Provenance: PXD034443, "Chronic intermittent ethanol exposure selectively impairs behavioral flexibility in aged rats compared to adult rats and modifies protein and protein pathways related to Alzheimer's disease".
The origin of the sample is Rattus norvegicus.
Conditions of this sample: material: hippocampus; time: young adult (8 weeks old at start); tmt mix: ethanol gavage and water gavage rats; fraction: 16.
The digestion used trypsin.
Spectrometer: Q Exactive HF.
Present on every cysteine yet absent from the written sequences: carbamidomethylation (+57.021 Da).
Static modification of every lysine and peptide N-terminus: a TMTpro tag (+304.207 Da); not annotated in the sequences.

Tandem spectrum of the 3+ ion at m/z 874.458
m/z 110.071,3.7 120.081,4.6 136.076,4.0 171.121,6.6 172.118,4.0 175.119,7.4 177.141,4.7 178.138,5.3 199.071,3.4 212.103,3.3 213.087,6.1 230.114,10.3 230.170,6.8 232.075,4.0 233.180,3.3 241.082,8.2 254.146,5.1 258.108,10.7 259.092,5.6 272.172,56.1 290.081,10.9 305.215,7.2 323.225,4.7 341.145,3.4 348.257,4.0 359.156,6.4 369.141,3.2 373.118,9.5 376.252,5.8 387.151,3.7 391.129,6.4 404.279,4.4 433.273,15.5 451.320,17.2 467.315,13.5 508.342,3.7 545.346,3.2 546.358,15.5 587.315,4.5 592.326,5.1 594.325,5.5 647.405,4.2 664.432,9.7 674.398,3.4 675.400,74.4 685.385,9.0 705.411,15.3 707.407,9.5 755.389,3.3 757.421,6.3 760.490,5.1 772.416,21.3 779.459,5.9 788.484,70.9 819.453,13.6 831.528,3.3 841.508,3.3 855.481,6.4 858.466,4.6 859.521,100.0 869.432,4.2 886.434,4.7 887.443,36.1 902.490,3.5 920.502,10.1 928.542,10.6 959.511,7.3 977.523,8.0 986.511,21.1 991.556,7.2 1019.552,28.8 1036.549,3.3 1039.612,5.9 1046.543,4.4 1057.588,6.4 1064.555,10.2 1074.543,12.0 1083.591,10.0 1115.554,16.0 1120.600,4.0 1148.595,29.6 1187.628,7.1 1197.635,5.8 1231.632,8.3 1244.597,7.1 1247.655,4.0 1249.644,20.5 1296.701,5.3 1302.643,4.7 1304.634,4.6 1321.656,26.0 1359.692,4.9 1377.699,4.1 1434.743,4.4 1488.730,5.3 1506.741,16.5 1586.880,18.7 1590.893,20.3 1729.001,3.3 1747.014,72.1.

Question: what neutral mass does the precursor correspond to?
Subtract 1.00728 from the m/z and multiply the result by 3: 2620.352 Da.

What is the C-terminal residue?
Arginine, written R.

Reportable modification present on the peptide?
Nope.

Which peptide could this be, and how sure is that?
ETGINTGSQELLSETGISLDPR
ID confidence: near certain, 99%

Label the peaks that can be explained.
y1 (175.119) | y2 (272.172) | y5 (587.315) | y7 (757.421) | y8 (858.466) | y10 (1074.543) | y11 (1187.628) | b3 (592.326) | b4 (705.411) | b5 (819.453) | b6 (920.502) | b7 (977.523) | b8 (1064.555) | b10 (1321.656) | b11 (1434.743) | b6-H2O (902.490) | b7-H2O (959.511) | b8-H2O (1046.543) | b10-NH3 (1304.634) | intact tag (305.215)